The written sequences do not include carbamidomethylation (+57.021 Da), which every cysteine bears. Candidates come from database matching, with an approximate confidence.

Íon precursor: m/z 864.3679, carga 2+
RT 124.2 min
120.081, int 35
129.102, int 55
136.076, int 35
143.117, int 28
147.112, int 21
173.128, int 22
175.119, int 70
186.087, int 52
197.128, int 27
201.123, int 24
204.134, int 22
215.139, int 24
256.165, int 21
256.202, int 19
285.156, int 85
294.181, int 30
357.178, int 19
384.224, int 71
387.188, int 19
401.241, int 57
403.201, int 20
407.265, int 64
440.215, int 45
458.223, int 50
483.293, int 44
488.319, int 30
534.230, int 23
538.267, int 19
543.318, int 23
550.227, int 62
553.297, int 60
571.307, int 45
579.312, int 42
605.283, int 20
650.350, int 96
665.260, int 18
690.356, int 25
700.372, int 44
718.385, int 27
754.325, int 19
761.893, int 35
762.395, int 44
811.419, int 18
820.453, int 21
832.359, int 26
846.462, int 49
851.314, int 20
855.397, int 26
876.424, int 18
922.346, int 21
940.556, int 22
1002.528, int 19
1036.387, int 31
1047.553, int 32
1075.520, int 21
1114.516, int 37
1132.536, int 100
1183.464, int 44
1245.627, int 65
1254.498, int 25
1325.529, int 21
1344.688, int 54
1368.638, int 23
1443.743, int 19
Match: AALM[+15.9949]AAFNAADDPM[+31.9898]DR (fairly high, 85%)
Modifications: oxidation on M4 and dioxidation on M14; Elemental formula: C70H110N20O27S2; Precursor mass error: -4.5 ppm; Intensity explained: 18%; Bond coverage: 10 of 15; Observed mass: 1726.721 Da; Order taken from the database: A1-L3, A10-D11, P13-D15
Matched peaks: 120.081 Imm-F | 175.119 y1 | 256.165 b3 | 403.201 b4 | 550.227 y4 | 665.260 y5 | 851.314 y7 | 922.346 y8 | 1036.387 y9 | 1114.516 b12-CH4SO | 1183.464 y10 | 1254.498 y11 | 1325.529 y12

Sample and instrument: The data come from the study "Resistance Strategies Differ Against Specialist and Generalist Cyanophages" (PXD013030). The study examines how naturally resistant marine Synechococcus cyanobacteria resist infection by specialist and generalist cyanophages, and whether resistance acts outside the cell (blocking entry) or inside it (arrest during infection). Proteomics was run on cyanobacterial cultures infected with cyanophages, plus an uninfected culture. Sample conditions: organism: Synechococcus; treatment: cyanophage infection. The proteins had been digested by trypsin. The instrument was Q Exactive, and the fragmentation method was HCD.